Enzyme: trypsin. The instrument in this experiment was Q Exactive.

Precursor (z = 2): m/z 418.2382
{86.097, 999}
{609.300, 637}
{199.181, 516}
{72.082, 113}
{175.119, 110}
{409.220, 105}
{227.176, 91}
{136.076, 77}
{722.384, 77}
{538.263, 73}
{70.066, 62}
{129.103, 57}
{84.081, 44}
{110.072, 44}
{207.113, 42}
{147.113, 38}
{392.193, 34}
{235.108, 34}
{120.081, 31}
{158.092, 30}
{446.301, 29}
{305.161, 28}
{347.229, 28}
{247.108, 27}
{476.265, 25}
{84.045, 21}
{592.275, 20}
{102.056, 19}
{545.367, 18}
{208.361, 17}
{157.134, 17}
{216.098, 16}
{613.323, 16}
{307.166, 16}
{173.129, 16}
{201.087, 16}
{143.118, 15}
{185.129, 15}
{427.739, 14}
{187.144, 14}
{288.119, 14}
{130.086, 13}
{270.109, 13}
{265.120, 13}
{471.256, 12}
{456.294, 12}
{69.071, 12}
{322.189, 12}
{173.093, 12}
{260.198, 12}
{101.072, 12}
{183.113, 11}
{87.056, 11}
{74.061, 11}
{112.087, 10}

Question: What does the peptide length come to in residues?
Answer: 7 amino acid residues.

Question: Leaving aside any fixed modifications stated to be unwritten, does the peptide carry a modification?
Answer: No, none.

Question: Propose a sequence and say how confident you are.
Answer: LIAESFR - highly likely; alternatively ILAESFR - less likely
Mass alone cannot separate the I and L versions.

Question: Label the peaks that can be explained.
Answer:
- imm. E-H2O, 84.05
- imm. L/I, 86.10
- imm. E, 102.06
- imm. R-NH3, 112.09
- imm. F, 120.08
- internal IA-CO, 157.13
- y(1)-NH3, 158.09
- internal AE-CO, 173.09
- y(1), 175.12
- internal IA, 185.13
- a(2), 199.18
- internal AE, 201.09
- internal SF-CO, 207.11
- b(2), 227.18
- internal SF, 235.11
- internal AES-H2O, 270.11
- internal AES, 288.12
- y(2)-NH3, 305.16
- y(2), 322.19
- y(3)-NH3, 392.19
- y(3), 409.22
- y(4), 538.26
- y(5)-NH3, 592.28
- y(5), 609.30
- y(6), 722.38

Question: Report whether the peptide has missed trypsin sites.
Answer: Count: 0.

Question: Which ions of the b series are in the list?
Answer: b2.

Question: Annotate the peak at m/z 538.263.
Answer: The signal at m/z 538.263 corresponds to y(4), namely the last 4 residues (ESFR), charge 1+.